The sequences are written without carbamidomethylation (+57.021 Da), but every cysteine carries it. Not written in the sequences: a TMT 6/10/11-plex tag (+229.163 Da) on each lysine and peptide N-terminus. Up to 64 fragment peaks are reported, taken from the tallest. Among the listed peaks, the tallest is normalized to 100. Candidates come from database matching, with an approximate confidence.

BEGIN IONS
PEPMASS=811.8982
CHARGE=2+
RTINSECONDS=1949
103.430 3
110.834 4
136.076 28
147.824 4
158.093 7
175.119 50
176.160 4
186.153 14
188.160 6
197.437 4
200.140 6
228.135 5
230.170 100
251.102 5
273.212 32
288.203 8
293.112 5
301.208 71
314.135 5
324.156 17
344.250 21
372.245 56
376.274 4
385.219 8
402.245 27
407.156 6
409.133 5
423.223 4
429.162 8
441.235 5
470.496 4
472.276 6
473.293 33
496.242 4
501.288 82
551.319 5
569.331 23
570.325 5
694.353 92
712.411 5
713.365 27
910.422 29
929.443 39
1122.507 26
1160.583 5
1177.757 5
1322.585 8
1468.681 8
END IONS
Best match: AAEPDTDYENLR
Certainty: 0.99
Modified residues: only the fixed ones; Monoisotopic mass: 1621.7787 Da; Matched intensity: 84%; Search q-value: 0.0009; Protein match: Ryanodine receptor 1 (Ryr1, E9PZQ0); Residues: 1326-1337; Protein's organism: Mus musculus; Measured neutral mass: 1621.782 Da
Marked peaks: 136.08 imm(Y); 158.09 y1-NH3; 175.12 y1; 200.14 internal NL-CO; 228.14 internal NL; 230.17 whole tag; 273.21 a1; 288.20 y2; 293.11 internal YE; 301.21 b1; 314.14 internal PDT; 344.25 a2; 372.25 b2; 385.22 y3-NH3; 402.25 y3; 407.16 internal YEN; 429.16 internal PDTD; 473.29 a3; 501.29 b3; 694.35 y5; 713.37 b5; 910.42 y7; 929.44 b7; 1122.51 y9; 1322.59 y11

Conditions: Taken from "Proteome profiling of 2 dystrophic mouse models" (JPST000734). The sample was taken from Mus musculus. Recorded for this sample: strain: C57BL/6 background; material: tibialis anterior muscle; health: mixed: healthy and Duchenne muscular dystrophy models; time: 80 weeks of age; multiplexed genotypes: wild type, mdx, mdx52 (3 mice each); fraction: IEF fraction 03. The peptides result from digestion with trypsin. The fragmentation method was HCD, and the measurements were made on Q Exactive.